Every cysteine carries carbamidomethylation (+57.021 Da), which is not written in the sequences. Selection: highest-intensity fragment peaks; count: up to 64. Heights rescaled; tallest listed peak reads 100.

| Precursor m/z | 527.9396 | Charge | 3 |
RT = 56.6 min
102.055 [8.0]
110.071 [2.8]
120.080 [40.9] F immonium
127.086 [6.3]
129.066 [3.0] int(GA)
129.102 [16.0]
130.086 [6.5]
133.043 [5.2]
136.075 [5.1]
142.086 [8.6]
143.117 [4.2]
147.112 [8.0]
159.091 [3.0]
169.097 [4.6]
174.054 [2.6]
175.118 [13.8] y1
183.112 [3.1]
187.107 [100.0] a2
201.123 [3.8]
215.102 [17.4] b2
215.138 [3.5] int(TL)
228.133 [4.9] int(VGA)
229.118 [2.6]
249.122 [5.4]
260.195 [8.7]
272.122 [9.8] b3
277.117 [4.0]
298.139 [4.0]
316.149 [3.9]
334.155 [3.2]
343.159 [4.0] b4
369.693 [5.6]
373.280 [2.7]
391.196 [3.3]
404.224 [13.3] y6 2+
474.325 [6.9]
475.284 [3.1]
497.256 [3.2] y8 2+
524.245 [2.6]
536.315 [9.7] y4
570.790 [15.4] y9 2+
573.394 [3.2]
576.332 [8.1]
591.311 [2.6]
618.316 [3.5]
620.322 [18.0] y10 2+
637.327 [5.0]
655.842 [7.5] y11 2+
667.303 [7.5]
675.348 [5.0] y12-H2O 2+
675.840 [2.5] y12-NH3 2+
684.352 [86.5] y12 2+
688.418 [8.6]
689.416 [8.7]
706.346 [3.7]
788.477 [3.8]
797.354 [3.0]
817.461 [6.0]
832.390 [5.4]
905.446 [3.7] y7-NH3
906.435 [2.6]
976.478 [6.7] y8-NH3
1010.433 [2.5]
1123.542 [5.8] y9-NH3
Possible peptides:
  DVGAVFADRDTLFR, probability 99%
Precursor error: +1.4 ppm
Share of listed intensity explained: 63%
Cleavages seen: 8 of 13
From protein: Glyoxylate reductase/hydroxypyruvate reductase (LOC116287637, A0A6P8H3Z9)
Precursor neutral mass: 1580.797 Da

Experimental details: Species: Actinia fragacea. Conditions of this sample: extract: SDT buffer protein extract, trypsin digest. Proteins were cut into peptides with trypsin. Instrument | Q Exactive HF.